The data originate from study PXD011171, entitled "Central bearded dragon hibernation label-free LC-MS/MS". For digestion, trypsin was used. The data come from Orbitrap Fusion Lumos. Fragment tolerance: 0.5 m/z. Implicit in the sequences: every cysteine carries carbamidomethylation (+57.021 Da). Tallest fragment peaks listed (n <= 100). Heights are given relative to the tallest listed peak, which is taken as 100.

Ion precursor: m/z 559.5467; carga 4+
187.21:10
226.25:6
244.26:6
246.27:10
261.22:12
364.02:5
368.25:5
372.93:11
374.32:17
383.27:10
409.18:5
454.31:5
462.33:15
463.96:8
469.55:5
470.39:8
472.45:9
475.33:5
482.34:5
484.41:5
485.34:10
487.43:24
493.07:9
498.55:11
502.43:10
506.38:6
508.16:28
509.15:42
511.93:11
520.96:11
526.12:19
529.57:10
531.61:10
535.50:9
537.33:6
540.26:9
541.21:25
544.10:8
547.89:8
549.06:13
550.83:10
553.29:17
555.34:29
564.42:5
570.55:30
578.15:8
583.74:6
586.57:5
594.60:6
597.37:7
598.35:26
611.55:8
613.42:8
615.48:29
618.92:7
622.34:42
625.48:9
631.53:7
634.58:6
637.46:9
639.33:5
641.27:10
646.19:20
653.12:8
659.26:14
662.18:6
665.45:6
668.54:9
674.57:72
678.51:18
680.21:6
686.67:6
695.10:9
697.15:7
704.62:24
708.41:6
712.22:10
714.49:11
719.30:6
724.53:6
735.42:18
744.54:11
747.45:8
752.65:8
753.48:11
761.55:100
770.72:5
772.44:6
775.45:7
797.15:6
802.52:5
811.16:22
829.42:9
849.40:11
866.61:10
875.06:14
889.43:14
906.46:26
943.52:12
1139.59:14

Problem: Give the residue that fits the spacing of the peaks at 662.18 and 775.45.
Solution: Subtraction gives 113.27, which matches the residue mass of leucine or isoleucine (L/I) (113.08).

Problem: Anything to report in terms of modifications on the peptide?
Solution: No, nothing to report.

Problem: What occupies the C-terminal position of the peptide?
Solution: That is lysine (K).

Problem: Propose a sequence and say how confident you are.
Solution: CGSKDNIKHVPGGGNVQILNK
Match confidence: high, 99%

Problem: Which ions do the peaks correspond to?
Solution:
  261.22 y2
  374.32 y3
  487.43 y4
  520.96 b9++
  549.06 y11++
  555.34 precursor-H2O++++
  570.55 b10++
  598.35 y12++ or y5-NH3
  615.48 y5
  618.92 b11++
  662.18 b6
  704.62 b14++
  714.49 y6
  761.55 b15++
  775.45 b7
  811.16 b16++
  875.06 b17++
  1139.59 b10

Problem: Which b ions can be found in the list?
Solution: b6, b7, b9, b10, b11, b14, b15, b16 and b17.

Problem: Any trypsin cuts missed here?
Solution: 2, located after K4 and K8.

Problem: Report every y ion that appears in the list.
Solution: y2, y3, y4, y5, y6 and y11.

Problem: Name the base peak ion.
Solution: The ion b15++ accounts for m/z 761.55: the first 15 residues (CGSKDNIKHVPGGGN), charge 2+.